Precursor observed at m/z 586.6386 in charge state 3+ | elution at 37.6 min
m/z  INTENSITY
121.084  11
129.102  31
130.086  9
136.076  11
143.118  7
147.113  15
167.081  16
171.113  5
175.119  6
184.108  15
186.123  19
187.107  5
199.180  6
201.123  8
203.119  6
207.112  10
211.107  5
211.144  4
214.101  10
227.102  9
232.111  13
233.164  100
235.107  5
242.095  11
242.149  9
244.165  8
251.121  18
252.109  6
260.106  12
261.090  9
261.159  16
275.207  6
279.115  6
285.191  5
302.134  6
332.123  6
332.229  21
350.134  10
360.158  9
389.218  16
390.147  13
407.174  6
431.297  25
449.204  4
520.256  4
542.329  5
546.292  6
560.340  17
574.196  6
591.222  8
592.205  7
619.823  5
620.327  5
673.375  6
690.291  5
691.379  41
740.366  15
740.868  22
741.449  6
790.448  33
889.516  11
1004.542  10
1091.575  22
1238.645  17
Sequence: FIQMFSDVVMEVGKK, probability 99%
PTMs: none
Elemental formula: C80H128N18O22S2
Theoretical neutral mass: 1756.8892 Da
Matched intensity: 76%
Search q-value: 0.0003
Stretches of unproven order: F1-I2
Assignments:
147.113  y1
275.207  y2
332.229  y3
431.297  y4
560.340  y5
691.379  y6
790.448  y7
889.516  y8
1004.542  y9
1091.575  y10
546.292  y10++
1238.645  y11
619.823  y11++
261.159  b2
389.218  b3
520.256  b4
129.102  y1-H2O
130.086  y1-NH3
542.329  y5-H2O
673.375  y6-H2O
740.366  y13-H2O++
740.868  y13-NH3++
233.164  a2
186.123  internal GK
207.112  internal FS-CO
232.111  internal QM-CO
235.107  internal FS
242.149  internal IQ
251.121  internal MF-CO
260.106  internal QM
261.090  internal ME
279.115  internal MF
285.191  internal VGK
302.134  internal SDV
332.123  internal FSD-H2O
350.134  internal FSD
360.158  internal VME
407.174  internal QMF
449.204  internal FSDV
620.327  y11++ iso1

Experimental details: Proteins were subjected to digestion with trypsin. Fragmentation by HCD; spectra measured on Q Exactive.